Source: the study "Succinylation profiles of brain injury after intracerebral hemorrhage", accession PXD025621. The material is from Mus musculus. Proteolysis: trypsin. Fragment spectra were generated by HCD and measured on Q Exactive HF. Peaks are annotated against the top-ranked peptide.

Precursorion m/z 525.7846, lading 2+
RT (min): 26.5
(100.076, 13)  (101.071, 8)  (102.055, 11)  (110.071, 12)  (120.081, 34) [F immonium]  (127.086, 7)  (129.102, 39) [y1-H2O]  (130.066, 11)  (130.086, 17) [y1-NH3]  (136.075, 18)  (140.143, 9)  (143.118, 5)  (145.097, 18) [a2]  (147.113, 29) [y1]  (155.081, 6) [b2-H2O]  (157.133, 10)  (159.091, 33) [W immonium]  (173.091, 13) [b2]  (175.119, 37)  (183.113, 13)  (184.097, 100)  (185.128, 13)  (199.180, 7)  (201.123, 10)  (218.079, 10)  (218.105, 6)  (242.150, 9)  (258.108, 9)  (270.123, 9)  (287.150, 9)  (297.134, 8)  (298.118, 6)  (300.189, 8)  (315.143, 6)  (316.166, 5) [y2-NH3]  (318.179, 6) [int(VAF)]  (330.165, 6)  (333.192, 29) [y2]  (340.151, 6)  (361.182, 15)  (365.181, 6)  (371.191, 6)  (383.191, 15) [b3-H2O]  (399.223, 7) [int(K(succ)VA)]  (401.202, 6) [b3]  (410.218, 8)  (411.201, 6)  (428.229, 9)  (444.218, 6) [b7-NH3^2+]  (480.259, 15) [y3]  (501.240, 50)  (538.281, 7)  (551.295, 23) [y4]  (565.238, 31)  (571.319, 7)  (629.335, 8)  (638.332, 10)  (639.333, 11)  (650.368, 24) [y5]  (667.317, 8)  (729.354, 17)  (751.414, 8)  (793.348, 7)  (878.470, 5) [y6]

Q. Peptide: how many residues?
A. 8 amino acid residues.

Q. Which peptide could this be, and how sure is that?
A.
* ATK(succ)VAFWK (firm, 99%)